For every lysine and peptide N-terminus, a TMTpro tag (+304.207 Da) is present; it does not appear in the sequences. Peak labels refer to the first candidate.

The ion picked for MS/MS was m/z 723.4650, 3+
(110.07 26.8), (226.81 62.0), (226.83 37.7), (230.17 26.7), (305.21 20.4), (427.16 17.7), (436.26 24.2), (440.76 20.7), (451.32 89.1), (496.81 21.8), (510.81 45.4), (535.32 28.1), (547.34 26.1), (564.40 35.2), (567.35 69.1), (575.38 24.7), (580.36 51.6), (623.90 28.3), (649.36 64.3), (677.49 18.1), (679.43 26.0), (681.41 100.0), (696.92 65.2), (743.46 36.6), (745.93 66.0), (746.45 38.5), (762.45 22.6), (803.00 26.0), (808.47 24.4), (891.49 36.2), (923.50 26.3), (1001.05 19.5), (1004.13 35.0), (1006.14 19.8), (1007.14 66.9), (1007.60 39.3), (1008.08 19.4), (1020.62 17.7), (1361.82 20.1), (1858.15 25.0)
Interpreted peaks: 451.32 (y1 +K), 564.40 (y2 +L), 677.49 (y3 +I), 547.34 (b2 +EL), 575.38 (b5 2+ +KAV), 696.92 (b7 2+ +QD), 746.45 (b8 2+ +V), 803.00 (b9 2+ +I), 305.21 (cleaved tag)
First choice: ELKAVQDVILK, 0.99
PTMs: only the fixed ones
Monoisotopic mass: 2167.3762 Da
Mass error: -1.4 ppm
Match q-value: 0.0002
Stretches of unproven order: E1-L2, K3-V5, Q6-D7
Likely co-fragmented peptide: RPYSVILLDEVEK (3+), giving 580.36 (y2), 679.43 (y3), 808.47 (y4), 923.50 (y5), 1020.62 (b6), 1361.82 (b9)

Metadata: Protein digestion was performed with trypsin. The experiment used Orbitrap Fusion Lumos as its mass spectrometer.